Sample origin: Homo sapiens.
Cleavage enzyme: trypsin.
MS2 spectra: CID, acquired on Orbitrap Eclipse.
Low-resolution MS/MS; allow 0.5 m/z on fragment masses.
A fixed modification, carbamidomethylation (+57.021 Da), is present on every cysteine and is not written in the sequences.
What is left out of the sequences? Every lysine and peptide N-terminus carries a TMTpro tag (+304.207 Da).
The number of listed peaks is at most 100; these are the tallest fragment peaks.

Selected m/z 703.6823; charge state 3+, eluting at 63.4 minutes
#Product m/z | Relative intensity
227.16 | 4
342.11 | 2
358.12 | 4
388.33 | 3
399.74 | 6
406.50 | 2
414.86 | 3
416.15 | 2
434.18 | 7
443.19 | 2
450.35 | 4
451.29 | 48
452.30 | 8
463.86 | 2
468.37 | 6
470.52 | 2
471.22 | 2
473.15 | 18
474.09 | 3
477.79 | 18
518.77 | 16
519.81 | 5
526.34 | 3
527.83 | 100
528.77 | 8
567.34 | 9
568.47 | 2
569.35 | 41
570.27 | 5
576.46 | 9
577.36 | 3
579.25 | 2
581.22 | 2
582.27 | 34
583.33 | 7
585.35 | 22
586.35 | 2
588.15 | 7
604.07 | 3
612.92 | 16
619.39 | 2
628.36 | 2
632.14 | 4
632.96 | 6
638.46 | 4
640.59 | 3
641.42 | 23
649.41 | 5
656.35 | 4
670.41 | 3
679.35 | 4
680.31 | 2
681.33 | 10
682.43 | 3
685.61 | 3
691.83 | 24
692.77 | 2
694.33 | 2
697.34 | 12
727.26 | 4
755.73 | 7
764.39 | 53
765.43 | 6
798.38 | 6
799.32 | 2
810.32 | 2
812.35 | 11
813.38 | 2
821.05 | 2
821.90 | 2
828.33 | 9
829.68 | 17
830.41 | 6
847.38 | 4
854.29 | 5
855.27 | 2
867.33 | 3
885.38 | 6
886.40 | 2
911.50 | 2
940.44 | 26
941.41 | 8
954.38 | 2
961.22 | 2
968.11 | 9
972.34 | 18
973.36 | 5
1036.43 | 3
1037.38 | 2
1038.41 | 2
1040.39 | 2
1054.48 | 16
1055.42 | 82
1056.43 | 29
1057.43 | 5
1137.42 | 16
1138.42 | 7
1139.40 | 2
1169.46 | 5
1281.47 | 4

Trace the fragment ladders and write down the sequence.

Precursor: m/z 703.6823; charge: 3+; neutral mass: 2108.025 Da.

y series, reading in from the C-terminus, initial value water plus a proton (19.018):
y1 451.29: +432.27 = K(+304.21)
y2 582.27: +130.98 = M
y3 697.34: +115.07 = D
y4 828.33: +130.99 = M
y6 1054.48: +226.15 = perhaps E + P, or L/I + L/I (order unknown)
y7 1169.46: +114.98 = D
Going from the last y ion to the whole peptide (MH+): 939.57 = an unresolved gap

b ladder (N-terminus first), start = proton (1.007):
b1 468.37: +467.36 = Y with the terminal +304.21
b2 567.34: +98.97 = V
b3 681.33: +113.99 = N
b4 812.35: +131.02 = M
b5 940.44: +128.09 = Q
b6 1055.42: +114.98 = D
b8 1281.47: +226.05 = perhaps E + P, or L/I + L/I (order unknown)

These singly charged ions give only part of the sequence: YVNMQD[226.05]MDMK.

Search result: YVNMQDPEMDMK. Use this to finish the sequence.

- PE: calculated 226.095, observed 226.05
The peptide's calculated mass is 2108.024 Da.

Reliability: almost certain
Annotated peaks: [(451.29, "y1"), (452.30, "y1 13C"), (468.37, "b1"), (518.77, "y6-H2O^2"), (527.83, "y6^2"), (567.34, "b2"), (568.47, "b2 13C"), (576.46, "y7-H2O^2 or b7^2"), (582.27, "y2"), (583.33, "y2 13C"), (585.35, "y7^2"), (641.42, "b8^2"), (649.41, "y8^2"), (679.35, "y3-H2O"), (680.31, "y3-H2O 13C"), (681.33, "b3"), (682.43, "b3 13C"), (697.34, "y3"), (764.39, "b10^2"), (812.35, "b4"), (813.38, "b4 13C"), (828.33, "y4"), (829.68, "b11^2"), (940.44, "b5"), (941.41, "b5 13C"), (1054.48, "y6"), (1055.42, "b6"), (1056.43, "b6 13C"), (1169.46, "y7"), (1281.47, "b8")]